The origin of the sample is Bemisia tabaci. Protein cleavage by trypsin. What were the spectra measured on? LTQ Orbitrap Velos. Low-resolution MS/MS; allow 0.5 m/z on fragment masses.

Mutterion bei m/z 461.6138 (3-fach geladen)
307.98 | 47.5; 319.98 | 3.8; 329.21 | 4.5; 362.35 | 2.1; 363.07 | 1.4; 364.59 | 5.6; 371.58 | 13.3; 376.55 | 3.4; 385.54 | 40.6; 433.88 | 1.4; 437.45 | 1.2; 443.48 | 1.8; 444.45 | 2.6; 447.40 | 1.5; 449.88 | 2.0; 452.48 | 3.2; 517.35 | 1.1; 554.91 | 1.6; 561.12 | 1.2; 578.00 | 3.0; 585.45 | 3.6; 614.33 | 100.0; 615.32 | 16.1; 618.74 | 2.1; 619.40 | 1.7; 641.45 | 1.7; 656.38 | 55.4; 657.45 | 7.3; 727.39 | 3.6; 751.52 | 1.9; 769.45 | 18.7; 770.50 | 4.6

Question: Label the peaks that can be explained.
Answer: 614.33 (y5), 307.98 (y5++), 727.39 (y6), 585.45 (b5), 656.38 (b6), 769.45 (b7), 385.54 (b7++), 615.32 (y5 M+1), 657.45 (b6 M+1), 770.50 (b7 M+1)

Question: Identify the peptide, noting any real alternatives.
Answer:
- KLLETAIPELQK [0.99]

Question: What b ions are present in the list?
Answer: b5, b6 and b7.

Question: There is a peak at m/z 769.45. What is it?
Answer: m/z 769.45 represents b7, namely the first 7 residues (KLLETAI), charge 1+.